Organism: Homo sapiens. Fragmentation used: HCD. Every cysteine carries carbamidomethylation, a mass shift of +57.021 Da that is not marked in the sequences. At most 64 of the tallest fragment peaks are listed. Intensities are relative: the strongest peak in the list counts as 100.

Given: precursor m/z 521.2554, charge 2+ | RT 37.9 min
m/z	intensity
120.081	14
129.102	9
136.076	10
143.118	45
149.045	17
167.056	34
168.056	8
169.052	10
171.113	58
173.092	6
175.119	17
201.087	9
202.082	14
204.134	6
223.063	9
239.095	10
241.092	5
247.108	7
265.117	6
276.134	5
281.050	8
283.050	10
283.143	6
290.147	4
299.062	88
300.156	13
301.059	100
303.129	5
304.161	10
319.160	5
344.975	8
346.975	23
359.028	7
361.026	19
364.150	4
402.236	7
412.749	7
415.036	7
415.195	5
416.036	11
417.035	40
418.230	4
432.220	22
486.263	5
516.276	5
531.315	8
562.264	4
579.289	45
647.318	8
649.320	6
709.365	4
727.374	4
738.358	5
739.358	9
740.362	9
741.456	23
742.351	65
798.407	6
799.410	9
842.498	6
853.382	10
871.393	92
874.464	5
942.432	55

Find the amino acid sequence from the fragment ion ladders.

Precursor: m/z 521.2554; charge: 2+; neutral mass: 1040.496 Da.

y ions in order from the C-terminus, measured from water plus a proton (19.018):
y1 175.119: +156.101 = R
y2 304.161: +129.042 = E
y3 432.220: +128.059 = Q
y4 579.289: +147.069 = F
y5 742.351: +163.062 = Y
y6 871.393: +129.042 = E
y7 942.432: +71.039 = A
Remainder from the last y ion to MH+: 99.07 = V

b series, read from the N-terminus, beginning at a proton (1.007):
b2 171.113: +170.106 = a gap that could be A + V, or G + L/I
b3 300.156: +129.043 = E

VAEYFQER is the matched peptide, and its calculated mass is 1040.493 Da.

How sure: confident, 99%
Assigned peaks: 120.08: imm(F); 136.08: imm(Y); 143.12: a2+; 171.11: b2+; 173.09: internal-AE-CO; 175.12: y1+; 201.09: internal-AE; 276.13: internal-FQ; 290.15: y4++; 300.16: b3+; 304.16: y2+; 364.15: internal-AEY; 415.20: y3-NH3+; 432.22: y3+; 562.26: y4-NH3+; 579.29: y4+; 742.35: y5+; 853.38: y6-H2O+; 871.39: y6+; 942.43: y7+